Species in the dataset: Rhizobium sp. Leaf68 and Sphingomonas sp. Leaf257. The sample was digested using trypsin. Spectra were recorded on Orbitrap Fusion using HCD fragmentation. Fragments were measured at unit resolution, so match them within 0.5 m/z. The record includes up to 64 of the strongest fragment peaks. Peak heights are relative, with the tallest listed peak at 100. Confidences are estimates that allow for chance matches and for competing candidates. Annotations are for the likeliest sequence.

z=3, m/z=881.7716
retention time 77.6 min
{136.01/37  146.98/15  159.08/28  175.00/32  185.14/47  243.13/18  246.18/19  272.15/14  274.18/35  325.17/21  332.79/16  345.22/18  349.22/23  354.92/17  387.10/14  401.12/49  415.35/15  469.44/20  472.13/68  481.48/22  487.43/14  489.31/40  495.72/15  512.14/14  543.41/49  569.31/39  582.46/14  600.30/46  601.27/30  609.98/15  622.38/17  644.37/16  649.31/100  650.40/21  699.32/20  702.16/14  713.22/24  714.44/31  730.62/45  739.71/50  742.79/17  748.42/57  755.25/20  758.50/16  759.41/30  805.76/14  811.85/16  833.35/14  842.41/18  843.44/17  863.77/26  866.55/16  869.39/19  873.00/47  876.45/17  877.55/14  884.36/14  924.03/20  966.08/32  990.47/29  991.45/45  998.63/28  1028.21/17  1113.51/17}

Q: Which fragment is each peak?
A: 175.00 -> y1+ | 345.22 -> y3+ | 489.31 -> y5+ | 649.31 -> y6+ | 325.17 -> y6++ | 748.42 -> y7+ | 876.45 -> y8+ | 990.47 -> y9+ | 495.72 -> y9++ | 739.71 -> y14++ | 966.08 -> y18++ | 401.12 -> b4+ | 472.13 -> b5+ | 543.41 -> b6+ | 600.30 -> b7+ | 713.22 -> b8+ | 884.36 -> b18++ | 136.01 -> imm(Y) | 650.40 -> y6+ 13C

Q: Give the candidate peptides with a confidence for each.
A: (pyro)-QASMAAGIPKEVPAYGVNQVC(cam)GSGLR
Probability: 99%